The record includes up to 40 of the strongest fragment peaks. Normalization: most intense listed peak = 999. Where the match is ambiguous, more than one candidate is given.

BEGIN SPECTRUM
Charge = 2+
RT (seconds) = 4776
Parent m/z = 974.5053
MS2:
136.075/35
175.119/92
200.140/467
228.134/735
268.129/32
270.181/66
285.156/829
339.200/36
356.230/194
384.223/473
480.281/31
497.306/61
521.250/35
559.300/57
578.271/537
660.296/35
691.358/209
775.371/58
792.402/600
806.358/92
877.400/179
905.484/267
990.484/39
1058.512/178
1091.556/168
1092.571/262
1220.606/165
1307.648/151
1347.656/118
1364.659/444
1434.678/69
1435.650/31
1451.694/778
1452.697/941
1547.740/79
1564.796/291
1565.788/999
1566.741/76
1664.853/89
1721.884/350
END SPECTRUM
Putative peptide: NIGVISGSEWITIGNTMR - very high, 99%
Modified residues: none
Chemical formula: C84H138N24O27S
Monoisotopic mass: 1946.9884 Da
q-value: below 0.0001
Protein's organism: Sordaria macrospora
Measured neutral mass: 1946.996 Da
Residues whose order the peaks leave open: N1-I2, N15-M17
Matched peaks: 175.119 = y1; 200.140 = a2; 228.134 = b2; 268.129 = b3-NH3; 270.181 = int. IGV; 285.156 = b3; 356.230 = a4; 384.223 = b4; 480.281 = b5-NH3; 497.306 = b5; 521.250 = y4; 578.271 = y5; 691.358 = y6; 775.371 = y7-NH3; 792.402 = y7; 905.484 = y8; 1091.556 = y9; 1220.606 = y10; 1307.648 = y11; 1364.659 = y12; 1434.678 = y13-NH3; 1451.694 = y13; 1452.697 = y13 isotope; 1547.740 = y14-NH3

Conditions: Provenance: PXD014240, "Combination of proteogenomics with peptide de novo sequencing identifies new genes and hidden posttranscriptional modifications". organism=Sordaria macrospora. Sample details: strain: R19027 (wild type); genotype: wild type; genome: PRJNA391581; material: mycelium; time: 7 days; medium: BMM liquid medium; method: trypsin digestion, pH 8. Proteins were digested with trypsin.